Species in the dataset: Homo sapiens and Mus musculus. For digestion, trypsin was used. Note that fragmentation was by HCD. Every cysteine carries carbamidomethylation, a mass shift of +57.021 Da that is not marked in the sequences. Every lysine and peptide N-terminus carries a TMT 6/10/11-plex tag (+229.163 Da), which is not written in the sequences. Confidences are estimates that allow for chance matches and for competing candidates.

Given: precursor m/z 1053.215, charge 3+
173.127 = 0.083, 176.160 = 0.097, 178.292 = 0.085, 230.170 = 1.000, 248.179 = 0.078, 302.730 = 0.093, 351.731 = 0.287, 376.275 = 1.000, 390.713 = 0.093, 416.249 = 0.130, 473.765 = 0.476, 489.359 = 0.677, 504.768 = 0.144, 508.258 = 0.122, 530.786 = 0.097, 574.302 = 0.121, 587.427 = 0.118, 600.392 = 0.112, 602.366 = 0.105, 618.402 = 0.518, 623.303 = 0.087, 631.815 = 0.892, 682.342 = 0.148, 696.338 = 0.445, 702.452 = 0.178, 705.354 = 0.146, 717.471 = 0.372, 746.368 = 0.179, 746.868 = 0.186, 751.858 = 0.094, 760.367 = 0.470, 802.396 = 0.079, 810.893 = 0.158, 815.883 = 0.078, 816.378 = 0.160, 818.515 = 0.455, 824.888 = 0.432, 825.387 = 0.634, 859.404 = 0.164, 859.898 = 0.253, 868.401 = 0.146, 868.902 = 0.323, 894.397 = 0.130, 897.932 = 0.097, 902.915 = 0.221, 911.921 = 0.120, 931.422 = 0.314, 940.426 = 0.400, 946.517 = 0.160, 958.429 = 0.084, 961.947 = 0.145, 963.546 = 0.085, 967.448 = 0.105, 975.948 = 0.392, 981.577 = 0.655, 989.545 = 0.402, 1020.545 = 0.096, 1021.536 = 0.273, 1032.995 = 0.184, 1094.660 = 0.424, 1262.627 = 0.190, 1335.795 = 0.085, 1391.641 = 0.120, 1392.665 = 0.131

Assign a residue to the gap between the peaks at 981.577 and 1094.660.
A residue mass of 113.084, that of leucine or isoleucine (L/I), matches the observed gap of 113.083.

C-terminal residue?
Lysine, K.

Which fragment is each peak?
y1 +K 376.275
y2 +L 489.359
y3 +E 618.402
y4 +V 717.471
y5 +T 818.515
y6 +Y 981.577
y7 +I 1094.660
y10 +GAI 1335.795
b1 +K 587.427
b2 +D 702.452
b2²⁺ 351.731
b3²⁺ +E 416.249
b4 +D 946.517
b4²⁺ 473.765
b5²⁺ +N 530.786
b6²⁺ +S 574.302
b7 +D 1262.627
b7²⁺ 631.815
b8²⁺ +E 696.338
b9²⁺ +Q 760.367
b10²⁺ +E 824.888
b11²⁺ +S 868.401
b12²⁺ +S 911.921
b13²⁺ +G 940.426
b14²⁺ +A 975.948
y3-H2O 600.392
b7-NH3²⁺ 623.303
b9-NH3²⁺ 751.858
b10-H2O²⁺ 815.883
b10-NH3²⁺ 816.378
b11-H2O²⁺ 859.404
b11-NH3²⁺ 859.898
b12-H2O²⁺ 902.915
b13-H2O²⁺ 931.422
cleaved tag 230.170
b10²⁺ iso1 825.387

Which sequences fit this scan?
KDEDNSDEQESSGAIIYTVELK - 0.99